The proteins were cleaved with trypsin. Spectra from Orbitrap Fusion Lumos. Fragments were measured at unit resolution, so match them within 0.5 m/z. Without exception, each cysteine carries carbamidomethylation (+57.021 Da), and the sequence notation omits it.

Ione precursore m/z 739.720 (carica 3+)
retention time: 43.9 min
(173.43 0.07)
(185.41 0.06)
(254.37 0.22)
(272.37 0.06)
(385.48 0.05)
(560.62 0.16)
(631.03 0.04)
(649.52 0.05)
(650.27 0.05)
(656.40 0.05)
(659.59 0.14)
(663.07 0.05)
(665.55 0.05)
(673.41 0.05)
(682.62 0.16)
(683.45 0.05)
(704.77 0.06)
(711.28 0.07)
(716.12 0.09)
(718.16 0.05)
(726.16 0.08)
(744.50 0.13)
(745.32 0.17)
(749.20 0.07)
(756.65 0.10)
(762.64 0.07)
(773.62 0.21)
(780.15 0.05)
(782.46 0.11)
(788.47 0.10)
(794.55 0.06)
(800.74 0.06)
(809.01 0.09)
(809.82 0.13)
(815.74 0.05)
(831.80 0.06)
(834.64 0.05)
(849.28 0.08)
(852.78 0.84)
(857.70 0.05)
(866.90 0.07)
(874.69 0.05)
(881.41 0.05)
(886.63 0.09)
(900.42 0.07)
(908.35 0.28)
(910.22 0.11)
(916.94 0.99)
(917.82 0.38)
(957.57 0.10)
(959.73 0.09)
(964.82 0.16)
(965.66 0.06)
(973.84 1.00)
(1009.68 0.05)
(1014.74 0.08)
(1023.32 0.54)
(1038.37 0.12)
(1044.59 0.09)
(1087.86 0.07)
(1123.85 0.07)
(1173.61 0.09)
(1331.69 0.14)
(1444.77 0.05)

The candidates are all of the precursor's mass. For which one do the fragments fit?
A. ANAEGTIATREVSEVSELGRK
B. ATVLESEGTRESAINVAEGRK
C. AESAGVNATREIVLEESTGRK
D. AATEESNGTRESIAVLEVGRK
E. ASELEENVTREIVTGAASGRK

Option: B; peptide: ATVLESEGTRESAINVAEGRK. Matching the b and y ions to the spectrum gives 5 for A, 22 for B, 5 for C, 5 for D and 9 for E.

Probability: 99%
Matched peaks:
631.03: b(12) 2+
656.40: y(12)-H2O 2+
659.59: y(6)
665.55: y(12) 2+
682.62: y(19) 3+
716.12: y(13) 2+
744.50: y(14) 2+
773.62: y(7)
780.15: b(15) 2+
809.01: y(15) 2+
852.78: y(16) 2+
886.63: y(8)
916.94: y(17) 2+
957.57: y(9)
973.84: y(18) 2+
1023.32: y(19) 2+
1044.59: y(10) or b(10)
1173.61: y(11) or b(11)
1331.69: b(13)
1444.77: b(14)